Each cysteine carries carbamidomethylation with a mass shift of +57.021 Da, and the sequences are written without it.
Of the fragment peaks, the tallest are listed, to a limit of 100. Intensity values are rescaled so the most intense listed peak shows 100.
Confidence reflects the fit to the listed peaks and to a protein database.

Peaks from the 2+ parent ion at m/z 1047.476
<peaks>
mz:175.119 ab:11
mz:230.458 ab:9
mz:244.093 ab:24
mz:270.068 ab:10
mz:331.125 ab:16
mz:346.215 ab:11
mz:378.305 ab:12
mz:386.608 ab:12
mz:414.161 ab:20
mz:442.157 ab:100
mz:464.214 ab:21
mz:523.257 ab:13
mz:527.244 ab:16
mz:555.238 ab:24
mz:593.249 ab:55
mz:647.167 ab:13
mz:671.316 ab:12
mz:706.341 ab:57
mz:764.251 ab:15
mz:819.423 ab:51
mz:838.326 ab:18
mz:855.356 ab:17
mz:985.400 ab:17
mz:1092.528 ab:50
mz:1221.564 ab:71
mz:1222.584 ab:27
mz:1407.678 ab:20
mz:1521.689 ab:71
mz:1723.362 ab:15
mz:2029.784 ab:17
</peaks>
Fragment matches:
175.119 → y1 +R
464.214 → y4 +DSS
593.249 → y5 +E
706.341 → y6 +L
819.423 → y7 +L
1092.528 → y9 +SW
1221.564 → y10 +E
1407.678 → y11 +W
1521.689 → y12 +N
331.125 → b3 +QSD
442.157 → b4-H2O
555.238 → b5-H2O
855.356 → b7-H2O
985.400 → b8-NH3
First choice: QSDQ(+0.98)INWESWLLEDSSR
Est. probability: 65%
Close rivals: Q(+0.98)SDQINWESWLLEDSSR (25%); QSDQINWESWLLEDSSR as its M+1 isotope (5%)
Measured neutral mass: 2092.937 Da

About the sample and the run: In terms of species, the sample is from Homo sapiens. Recorded for this sample: run type: fraction series; strain: MHCC97H; material: cells; health: hepatocellular carcinoma; method: Q Exactive, data-dependent LC-MS/MS; fraction: fraction 6. Peptide fragmentation: HCD.